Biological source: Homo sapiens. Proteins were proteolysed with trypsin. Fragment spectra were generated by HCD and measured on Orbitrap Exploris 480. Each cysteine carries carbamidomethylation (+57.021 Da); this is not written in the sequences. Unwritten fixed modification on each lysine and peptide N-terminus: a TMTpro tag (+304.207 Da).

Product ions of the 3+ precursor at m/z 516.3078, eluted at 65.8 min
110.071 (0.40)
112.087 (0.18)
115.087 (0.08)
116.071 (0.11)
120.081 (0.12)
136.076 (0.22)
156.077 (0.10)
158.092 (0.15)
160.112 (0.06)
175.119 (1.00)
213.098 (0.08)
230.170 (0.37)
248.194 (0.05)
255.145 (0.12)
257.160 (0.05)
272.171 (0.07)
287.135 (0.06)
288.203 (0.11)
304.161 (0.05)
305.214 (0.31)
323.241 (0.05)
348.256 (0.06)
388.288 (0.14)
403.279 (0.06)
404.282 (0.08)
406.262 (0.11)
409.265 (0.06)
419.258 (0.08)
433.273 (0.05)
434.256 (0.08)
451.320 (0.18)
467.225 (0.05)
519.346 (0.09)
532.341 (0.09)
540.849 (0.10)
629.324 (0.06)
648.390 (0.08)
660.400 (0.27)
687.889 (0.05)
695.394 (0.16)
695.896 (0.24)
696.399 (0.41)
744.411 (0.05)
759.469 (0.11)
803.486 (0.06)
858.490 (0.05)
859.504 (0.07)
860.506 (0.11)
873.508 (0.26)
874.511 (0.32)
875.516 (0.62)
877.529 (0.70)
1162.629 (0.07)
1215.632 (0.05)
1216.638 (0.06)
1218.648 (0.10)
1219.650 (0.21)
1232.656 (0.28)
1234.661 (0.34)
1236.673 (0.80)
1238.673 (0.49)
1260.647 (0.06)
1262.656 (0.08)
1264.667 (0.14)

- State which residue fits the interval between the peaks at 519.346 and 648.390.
  The step is 129.044; glutamate (E) has residue mass 129.043 and matches it.

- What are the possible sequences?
  TLEKYER
Probability correct: 0.98

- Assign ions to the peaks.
  y1 (175.119), intact tag (305.214), imm(Y) (136.076), imm(R-NH3) (112.087), y1-NH3 (158.092), b1 (406.262), b4^2+ (540.849), b4-NH3^2+ (532.341), b2 (519.346), b3 (648.390), y2-NH3 (287.135), y3 (467.225), y2 (304.161)